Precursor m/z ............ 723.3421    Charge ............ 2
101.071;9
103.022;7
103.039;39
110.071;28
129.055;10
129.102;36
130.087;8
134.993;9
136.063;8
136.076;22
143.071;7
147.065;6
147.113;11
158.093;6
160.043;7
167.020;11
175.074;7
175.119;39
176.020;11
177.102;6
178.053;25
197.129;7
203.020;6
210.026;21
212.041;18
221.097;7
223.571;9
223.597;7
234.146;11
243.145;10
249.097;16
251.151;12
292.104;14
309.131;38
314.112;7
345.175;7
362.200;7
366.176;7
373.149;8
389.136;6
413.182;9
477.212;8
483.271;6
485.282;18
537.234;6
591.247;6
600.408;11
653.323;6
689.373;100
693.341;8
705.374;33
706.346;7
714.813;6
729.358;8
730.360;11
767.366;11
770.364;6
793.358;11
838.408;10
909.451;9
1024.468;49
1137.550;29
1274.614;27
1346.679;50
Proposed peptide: (+43.01)-QHLDAANYQQSK
Match probability: 85%
Mods: carbamylation on the N-terminus; Molecular formula: C60H92N20O22; Calculated monoisotopic mass: 1444.6695 Da; Share of listed intensity explained: 38%; Bond coverage: 10 of 11; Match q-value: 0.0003; Species: Saccharomyces cerevisiae; Observed mass: 1444.670 Da
Assigned peaks: imm(Q) at 101.07; imm(H) at 110.07; y1-H2O at 129.10; y1-NH3 at 130.09; imm(Y) at 136.08; y1 at 147.11; y2 at 234.15; b2-NH3 at 292.10; b2 at 309.13; y3-NH3 at 345.18; y3 at 362.20; HLD internal at 366.18; ANYQ internal at 477.21; b4 at 537.23; b5-NH3 at 591.25; y5 at 653.32; y6 at 767.37; b7 at 793.36; y7 at 838.41; y8 at 909.45; y9 at 1024.47; y10 at 1137.55; y11 at 1274.61

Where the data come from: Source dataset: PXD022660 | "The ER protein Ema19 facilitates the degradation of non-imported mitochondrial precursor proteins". Species listed for the study: Chlamydomonas reinhardtii and Saccharomyces cerevisiae. Recorded for this sample: material: cell lysate; medium: full medium with 2% glucose; extract: GFP-Trap co-immunoprecipitation, on-bead tryptic digest. For digestion, trypsin was used. The peptides were measured on Q Exactive HF. Fragments with a clear isotope pattern were recalculated as singly charged ions.